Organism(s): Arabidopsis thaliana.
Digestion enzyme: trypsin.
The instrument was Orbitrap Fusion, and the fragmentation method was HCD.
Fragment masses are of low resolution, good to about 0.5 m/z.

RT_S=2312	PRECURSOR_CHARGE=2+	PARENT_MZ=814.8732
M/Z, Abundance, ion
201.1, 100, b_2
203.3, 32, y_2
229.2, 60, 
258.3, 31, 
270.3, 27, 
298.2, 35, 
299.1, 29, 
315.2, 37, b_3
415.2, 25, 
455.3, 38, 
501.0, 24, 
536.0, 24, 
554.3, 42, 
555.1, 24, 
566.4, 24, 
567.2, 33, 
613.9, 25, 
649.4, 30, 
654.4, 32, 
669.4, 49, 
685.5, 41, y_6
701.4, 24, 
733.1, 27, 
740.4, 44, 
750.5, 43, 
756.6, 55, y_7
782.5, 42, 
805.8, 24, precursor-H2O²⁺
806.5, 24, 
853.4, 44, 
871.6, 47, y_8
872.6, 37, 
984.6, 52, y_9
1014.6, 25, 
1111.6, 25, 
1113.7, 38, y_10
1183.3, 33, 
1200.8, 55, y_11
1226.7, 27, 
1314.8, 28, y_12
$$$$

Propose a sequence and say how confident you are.
TVNNSEIDAHETDAL
Match confidence: 99%
Other contenders: none

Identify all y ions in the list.
y2, y6, y7, y8, y9, y10, y11 and y12.

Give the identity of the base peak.
The annotation at m/z 201.1 is b_2, which stands for the first 2 residues (TV), charge 1+.